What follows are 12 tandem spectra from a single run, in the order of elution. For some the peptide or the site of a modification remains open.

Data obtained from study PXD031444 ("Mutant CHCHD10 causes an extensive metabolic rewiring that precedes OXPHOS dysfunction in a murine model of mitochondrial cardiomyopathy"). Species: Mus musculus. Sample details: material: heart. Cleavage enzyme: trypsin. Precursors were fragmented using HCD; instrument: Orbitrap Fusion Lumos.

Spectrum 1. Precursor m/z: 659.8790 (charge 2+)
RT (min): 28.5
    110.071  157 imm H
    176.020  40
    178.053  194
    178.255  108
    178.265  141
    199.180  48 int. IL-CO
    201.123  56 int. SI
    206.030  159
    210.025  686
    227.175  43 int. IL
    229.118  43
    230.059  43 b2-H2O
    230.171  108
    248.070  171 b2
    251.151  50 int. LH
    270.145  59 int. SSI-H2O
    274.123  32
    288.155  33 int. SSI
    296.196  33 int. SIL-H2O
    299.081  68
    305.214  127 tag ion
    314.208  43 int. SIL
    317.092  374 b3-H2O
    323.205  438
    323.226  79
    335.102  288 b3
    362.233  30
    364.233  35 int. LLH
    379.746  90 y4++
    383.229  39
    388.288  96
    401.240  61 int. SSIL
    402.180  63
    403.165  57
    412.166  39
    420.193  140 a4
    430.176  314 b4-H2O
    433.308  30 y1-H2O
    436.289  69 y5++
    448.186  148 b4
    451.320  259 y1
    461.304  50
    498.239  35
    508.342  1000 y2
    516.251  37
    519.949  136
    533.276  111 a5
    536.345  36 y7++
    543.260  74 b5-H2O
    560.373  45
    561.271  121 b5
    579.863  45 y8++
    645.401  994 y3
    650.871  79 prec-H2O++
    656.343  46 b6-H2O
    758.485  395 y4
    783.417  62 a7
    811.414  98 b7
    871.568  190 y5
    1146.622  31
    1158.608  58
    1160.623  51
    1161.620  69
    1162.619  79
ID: C(+57.02)SSILLHGK(+304.21), 99%
PTMs: carbamidomethylation on C1 and a TMTpro tag on K9; Precursor mass error: +2.7 ppm; Matched intensity: 66%; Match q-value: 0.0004; Species: Mus musculus

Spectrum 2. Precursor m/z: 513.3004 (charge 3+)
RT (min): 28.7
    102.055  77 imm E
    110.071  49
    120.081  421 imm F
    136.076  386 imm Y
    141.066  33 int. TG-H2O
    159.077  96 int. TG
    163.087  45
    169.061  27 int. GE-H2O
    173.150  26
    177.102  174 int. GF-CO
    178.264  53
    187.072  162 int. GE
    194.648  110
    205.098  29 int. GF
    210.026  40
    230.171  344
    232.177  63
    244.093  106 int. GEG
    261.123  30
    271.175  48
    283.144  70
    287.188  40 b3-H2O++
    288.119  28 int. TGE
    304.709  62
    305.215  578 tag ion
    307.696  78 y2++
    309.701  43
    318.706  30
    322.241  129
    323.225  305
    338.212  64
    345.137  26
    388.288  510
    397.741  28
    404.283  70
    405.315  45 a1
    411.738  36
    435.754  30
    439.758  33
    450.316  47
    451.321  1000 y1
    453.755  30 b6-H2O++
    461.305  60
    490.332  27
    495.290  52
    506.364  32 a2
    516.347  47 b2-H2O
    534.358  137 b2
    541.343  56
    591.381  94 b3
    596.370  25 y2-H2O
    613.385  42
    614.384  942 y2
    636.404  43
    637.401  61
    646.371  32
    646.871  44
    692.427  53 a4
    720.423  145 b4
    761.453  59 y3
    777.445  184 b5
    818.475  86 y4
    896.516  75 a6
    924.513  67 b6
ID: K(+304.21)TGEGFYK(+304.21), 85%
PTMs: a TMTpro tag on K1 and a TMTpro tag on K8; Precursor mass error: -0.2 ppm; Matched intensity: 66%; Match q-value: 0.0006; Species: Mus musculus

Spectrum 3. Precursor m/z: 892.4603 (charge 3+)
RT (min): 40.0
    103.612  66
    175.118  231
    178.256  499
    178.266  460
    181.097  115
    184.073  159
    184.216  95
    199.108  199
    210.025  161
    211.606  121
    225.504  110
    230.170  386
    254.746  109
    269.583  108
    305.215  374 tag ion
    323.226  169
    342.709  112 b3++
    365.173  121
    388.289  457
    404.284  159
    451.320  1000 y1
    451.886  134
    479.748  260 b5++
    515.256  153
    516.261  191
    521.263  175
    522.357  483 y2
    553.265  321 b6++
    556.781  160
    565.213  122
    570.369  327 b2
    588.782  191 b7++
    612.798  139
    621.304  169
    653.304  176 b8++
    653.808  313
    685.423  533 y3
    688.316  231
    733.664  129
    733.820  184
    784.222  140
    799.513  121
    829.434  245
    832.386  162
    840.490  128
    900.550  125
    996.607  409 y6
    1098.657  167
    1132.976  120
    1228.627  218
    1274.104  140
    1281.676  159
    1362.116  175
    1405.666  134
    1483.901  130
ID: (+304.21)-KHNNC(+57.02)M(+15.99)AEC(+57.02)LTPTIYAK(+304.21), 60% or K(+304.21)HNNC(+57.02)M(+15.99)AEC(+57.02)LTPTIYAK(+304.21), 40%
Species: Mus musculus

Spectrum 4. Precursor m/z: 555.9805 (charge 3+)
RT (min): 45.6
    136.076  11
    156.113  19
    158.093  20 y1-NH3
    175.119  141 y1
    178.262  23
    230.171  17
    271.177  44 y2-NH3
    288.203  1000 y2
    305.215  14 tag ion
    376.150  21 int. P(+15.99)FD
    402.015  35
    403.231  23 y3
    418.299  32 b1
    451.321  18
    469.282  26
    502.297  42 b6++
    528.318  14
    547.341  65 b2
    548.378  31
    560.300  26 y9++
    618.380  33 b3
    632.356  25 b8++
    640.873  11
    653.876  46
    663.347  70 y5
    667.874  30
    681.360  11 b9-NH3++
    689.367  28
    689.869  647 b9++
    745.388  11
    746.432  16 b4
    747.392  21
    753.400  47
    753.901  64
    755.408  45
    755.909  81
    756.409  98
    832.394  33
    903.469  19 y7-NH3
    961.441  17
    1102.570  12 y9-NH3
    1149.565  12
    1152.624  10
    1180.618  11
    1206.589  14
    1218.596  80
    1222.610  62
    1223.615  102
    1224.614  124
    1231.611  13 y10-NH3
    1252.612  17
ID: (+304.21)-LEAQTRP(+15.99)FDIR, 75%

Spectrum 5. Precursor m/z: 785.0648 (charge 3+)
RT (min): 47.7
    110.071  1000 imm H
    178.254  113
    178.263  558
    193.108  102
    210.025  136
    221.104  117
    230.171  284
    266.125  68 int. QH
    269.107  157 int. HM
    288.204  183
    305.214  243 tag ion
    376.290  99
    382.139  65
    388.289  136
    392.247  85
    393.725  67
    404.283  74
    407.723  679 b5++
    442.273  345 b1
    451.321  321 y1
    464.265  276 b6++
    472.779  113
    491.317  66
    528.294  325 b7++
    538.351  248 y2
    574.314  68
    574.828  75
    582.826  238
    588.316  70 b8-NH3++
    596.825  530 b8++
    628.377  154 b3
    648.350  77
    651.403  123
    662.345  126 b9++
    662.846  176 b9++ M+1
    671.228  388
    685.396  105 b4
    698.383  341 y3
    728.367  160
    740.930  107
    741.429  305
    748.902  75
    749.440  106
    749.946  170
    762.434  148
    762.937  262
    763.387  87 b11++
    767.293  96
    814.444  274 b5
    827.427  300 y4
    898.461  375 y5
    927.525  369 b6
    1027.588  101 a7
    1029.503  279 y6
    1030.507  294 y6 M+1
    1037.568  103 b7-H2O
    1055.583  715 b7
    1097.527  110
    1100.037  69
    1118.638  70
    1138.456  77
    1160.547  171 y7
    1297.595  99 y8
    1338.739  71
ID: (+304.21)-HSVGELQHMMAEC(+57.02)SK(+304.21) isolated at M+1, 99%
PTMs: a TMTpro tag on the N-terminus, carbamidomethylation on C13 and a TMTpro tag on K15; Matched intensity: 63%; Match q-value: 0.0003; Species: Mus musculus

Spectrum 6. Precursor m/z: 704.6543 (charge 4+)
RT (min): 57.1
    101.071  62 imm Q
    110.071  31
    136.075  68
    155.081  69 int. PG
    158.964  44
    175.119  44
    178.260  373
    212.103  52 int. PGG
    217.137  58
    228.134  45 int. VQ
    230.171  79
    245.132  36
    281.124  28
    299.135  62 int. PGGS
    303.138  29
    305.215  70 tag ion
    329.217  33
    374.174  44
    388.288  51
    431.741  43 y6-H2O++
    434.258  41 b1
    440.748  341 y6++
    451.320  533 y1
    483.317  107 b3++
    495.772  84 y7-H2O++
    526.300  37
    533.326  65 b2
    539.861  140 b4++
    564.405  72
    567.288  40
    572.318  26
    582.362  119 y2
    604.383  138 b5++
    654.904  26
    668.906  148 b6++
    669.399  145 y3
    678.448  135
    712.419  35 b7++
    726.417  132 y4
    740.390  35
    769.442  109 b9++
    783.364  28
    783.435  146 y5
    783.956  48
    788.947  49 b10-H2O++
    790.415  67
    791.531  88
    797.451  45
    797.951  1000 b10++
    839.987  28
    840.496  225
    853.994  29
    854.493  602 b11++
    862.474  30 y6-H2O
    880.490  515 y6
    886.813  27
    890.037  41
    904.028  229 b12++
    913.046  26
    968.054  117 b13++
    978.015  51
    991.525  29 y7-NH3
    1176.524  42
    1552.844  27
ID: (+304.21)-EVK(+304.21)LEESGGGLVQPGGSMK(+304.21) isolated at M+1, 50% or (+304.21)-EVK(+304.21)IEESGGGLVQPGGSMK(+304.21) isolated at M+1, 50%

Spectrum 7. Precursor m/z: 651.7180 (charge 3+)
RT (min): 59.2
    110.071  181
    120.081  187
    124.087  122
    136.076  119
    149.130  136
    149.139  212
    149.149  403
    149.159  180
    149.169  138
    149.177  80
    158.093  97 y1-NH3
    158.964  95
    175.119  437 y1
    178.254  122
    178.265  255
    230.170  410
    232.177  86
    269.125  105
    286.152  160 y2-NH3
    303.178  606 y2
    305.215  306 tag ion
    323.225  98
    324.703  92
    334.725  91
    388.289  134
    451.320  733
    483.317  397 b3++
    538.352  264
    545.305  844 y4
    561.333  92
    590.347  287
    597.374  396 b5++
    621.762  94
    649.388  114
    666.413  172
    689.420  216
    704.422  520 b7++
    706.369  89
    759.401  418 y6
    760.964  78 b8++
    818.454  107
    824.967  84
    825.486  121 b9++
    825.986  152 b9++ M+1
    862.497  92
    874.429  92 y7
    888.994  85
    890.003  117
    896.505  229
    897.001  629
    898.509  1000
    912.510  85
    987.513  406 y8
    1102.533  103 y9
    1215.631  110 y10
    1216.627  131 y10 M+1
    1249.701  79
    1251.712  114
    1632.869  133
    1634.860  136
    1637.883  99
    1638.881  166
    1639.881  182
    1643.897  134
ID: (+304.21)-K(+304.21)IDLDVDIEQR isolated at M+1, 99%
PTMs: a TMTpro tag on the N-terminus and a TMTpro tag on K1; Matched intensity: 38%; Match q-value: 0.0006

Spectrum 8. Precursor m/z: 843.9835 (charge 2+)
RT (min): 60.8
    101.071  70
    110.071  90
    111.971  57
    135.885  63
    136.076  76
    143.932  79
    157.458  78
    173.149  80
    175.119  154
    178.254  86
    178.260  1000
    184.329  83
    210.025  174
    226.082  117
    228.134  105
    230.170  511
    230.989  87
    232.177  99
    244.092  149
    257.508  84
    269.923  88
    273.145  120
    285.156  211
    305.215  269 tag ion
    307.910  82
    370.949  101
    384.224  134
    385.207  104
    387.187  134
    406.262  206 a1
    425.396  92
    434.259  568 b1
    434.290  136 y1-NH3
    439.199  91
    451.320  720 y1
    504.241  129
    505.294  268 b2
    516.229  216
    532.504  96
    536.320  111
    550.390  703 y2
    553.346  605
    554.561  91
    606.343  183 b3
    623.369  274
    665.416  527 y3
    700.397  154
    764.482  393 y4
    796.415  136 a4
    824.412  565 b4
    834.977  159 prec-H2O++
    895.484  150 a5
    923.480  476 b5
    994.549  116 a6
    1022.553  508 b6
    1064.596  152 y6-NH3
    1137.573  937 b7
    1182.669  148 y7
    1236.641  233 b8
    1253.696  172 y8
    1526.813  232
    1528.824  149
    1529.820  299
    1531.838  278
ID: (+304.21)-EATW(+31.99)VVDVK(+304.21), 90%
PTMs: a TMTpro tag on the N-terminus, dioxidation on W4 and a TMTpro tag on K9; Precursor mass error: +2.3 ppm; Matched intensity: 52%; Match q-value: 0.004; Species: Mus musculus

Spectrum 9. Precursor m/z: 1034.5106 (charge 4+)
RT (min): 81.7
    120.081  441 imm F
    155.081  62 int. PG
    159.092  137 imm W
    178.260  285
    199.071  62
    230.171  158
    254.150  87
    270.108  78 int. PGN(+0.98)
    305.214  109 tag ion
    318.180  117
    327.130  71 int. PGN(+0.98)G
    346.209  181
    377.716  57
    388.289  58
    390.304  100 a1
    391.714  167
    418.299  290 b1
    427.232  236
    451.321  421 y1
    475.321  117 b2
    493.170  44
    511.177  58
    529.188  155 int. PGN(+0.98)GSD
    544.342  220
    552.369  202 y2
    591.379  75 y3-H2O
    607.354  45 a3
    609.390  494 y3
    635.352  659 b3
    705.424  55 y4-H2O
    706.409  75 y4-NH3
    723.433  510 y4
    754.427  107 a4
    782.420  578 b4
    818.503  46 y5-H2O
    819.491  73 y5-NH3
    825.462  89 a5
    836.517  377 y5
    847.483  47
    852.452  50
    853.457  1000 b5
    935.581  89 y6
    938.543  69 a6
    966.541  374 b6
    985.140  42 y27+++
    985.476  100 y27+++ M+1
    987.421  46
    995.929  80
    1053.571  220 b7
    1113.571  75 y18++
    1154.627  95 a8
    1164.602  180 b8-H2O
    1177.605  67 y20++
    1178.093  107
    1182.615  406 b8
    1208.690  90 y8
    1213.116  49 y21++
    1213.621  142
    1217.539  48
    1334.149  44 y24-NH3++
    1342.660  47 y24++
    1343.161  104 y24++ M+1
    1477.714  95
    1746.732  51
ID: (+304.21)-IGC(+57.02)FALSEPGN(+0.98)GSDAGAASTTAREEGDSWVLNGTK(+304.21), 90%
PTMs: a TMTpro tag on the N-terminus, carbamidomethylation on C3, deamidation on N11 and a TMTpro tag on K35; Precursor mass error: +0.9 ppm; Matched intensity: 78%; Species: Mus musculus

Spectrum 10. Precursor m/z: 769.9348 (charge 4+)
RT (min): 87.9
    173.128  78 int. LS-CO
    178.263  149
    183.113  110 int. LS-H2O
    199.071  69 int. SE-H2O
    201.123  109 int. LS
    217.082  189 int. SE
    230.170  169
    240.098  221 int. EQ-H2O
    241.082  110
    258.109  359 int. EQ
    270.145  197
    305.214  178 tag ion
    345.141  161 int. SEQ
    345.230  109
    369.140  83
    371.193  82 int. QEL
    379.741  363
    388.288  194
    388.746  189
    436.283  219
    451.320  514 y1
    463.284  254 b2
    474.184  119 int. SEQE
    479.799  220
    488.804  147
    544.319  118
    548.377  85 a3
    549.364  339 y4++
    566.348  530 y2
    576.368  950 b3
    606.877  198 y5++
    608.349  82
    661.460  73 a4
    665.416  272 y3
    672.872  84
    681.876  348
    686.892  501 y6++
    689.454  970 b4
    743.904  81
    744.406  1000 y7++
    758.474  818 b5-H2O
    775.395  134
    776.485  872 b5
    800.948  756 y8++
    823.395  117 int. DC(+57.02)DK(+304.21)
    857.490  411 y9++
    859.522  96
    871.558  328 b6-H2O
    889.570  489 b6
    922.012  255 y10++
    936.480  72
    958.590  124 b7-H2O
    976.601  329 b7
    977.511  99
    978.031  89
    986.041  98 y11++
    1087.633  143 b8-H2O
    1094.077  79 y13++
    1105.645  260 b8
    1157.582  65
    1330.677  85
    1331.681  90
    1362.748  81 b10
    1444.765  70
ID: (+304.21)-GTLLSLSEQELLDC(+57.02)DK(+304.21)VDK(+304.21) isolated at M+1, 99%
PTMs: a TMTpro tag on the N-terminus, carbamidomethylation on C14, a TMTpro tag on K16 and a TMTpro tag on K19; Matched intensity: 77%; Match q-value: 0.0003; Species: Mus musculus

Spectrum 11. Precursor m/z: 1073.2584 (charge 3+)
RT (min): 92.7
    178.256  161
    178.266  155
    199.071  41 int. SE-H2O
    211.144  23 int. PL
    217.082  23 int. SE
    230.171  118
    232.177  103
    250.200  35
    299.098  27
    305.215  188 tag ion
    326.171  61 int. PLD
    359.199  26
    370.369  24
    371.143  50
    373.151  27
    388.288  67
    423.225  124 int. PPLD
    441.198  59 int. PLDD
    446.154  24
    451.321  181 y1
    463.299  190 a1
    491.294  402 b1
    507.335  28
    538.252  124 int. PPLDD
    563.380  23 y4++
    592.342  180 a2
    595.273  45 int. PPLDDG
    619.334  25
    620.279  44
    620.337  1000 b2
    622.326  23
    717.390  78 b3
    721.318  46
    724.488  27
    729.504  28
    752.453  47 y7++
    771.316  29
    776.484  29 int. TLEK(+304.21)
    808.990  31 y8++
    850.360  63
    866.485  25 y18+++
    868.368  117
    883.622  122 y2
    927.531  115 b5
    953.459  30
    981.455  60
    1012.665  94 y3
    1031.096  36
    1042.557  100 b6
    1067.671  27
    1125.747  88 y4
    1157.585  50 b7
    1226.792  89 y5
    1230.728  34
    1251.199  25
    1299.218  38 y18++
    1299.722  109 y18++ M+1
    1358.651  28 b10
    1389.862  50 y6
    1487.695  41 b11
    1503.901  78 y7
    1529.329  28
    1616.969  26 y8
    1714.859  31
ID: (+304.21)-WEPPLDDGGSEIINYTLEK(+304.21)K(+304.21) isolated at M+1, 99%
PTMs: a TMTpro tag on the N-terminus, a TMTpro tag on K19 and a TMTpro tag on K20; Matched intensity: 72%; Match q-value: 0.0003; Species: Mus musculus

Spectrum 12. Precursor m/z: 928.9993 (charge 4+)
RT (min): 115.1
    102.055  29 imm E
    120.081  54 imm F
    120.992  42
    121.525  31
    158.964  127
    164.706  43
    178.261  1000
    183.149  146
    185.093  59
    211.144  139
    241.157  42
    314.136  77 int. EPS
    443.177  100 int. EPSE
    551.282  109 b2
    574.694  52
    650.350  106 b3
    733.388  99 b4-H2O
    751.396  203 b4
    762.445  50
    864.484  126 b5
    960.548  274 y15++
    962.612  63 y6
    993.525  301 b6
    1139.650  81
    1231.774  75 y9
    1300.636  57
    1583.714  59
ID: (+304.21)-MDVTIEPSEEPLFPADELYGIVGANLK(+304.21)R isolated at M+1, 90%
PTMs: a TMTpro tag on the N-terminus and a TMTpro tag on K27; Matched intensity: 46%; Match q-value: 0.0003; Species: Mus musculus